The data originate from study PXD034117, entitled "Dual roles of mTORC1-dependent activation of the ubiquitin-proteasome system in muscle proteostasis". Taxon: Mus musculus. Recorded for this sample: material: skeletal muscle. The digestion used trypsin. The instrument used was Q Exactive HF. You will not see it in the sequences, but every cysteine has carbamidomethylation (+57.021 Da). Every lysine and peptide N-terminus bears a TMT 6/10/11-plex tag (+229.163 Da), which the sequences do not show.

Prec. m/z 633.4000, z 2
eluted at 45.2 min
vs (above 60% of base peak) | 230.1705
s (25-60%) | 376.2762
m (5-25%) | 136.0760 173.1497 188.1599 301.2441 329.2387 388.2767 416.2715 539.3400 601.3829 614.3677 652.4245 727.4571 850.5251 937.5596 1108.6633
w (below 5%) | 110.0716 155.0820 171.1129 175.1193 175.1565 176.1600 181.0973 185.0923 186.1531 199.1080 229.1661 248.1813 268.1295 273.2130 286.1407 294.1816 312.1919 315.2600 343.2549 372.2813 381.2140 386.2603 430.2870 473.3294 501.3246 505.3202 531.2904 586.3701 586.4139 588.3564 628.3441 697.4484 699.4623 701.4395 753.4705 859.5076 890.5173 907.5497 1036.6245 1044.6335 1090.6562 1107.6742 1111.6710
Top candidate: VSPTLYK
Probability correct: 99%
Formula: C54[13C]8H102N10[15N]2O15
Error: +4.6 ppm
Matched intensity: 72%
Backbone bonds with an ion: 6 of 6
Order not shown by the fragments: none
Peaks accounted for: tag ion (230.17), y1 (376.28), b1 (329.24), a1 (301.24), y2 (539.34), b2 (416.27), y5 (850.53), y6 (937.56), y3 (652.42), a2 (388.28), b4 (614.37), Imm-Y (136.08), b5 (727.46), a5 (699.46), y4 (753.47), int. SPT-H2O (268.13), int. PT-H2O (181.10), int. PTL-H2O (294.18), int. SP (185.09), int. PT (199.11), int. SPT (286.14), int. PTL (312.19), b6 (890.52), int. PT-CO (171.11)